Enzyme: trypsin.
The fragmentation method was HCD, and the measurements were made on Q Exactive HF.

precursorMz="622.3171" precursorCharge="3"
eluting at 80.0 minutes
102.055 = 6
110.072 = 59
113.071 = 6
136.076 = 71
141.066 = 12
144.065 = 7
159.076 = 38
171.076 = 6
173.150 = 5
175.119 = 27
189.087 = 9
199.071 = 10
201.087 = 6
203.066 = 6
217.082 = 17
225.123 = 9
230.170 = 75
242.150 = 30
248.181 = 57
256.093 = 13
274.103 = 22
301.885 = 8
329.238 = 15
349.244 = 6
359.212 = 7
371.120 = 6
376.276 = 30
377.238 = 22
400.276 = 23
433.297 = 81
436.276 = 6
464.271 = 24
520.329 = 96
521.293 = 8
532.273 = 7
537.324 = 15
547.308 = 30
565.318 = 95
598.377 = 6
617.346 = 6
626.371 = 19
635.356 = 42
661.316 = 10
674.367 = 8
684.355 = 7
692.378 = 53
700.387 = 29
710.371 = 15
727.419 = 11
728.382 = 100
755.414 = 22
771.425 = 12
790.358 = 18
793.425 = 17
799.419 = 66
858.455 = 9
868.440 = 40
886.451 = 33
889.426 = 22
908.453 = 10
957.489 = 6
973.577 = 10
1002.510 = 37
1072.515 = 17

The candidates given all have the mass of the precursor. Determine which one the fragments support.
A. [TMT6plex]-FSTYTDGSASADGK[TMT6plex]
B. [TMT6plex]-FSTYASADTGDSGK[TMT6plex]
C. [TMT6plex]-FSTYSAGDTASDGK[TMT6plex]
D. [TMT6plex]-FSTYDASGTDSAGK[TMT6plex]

Option B. Matching the b and y ions to the spectrum gives 6 for A, 15 for B, 8 for C and 6 for D.

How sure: 99%
Peak assignments: 136.076 = imm Y, 141.066 = int AS-H2O, 159.076 = int AS, 171.076 = int ST-H2O, 189.087 = int ST, 199.071 = int DT-H2O, 203.066 = int DS, 217.082 = int DT, 230.170 = cleaved tag, 256.093 = int SAD-H2O, 274.103 = int SAD, 349.244 = a1, 376.276 = y1, 377.238 = b1, 433.297 = y2, 436.276 = a2, 464.271 = b2, 520.329 = y3, 537.324 = a3, 547.308 = b3-H2O, 565.318 = b3, 617.346 = y4-H2O, 635.356 = y4, 674.367 = y5-H2O, 692.378 = y5, 700.387 = a4, 710.371 = b4-H2O, 728.382 = b4, 771.425 = a5, 793.425 = y6, 799.419 = b5, 858.455 = a6, 868.440 = b6-H2O, 886.451 = b6, 908.453 = y7, 957.489 = b7, 1072.515 = b8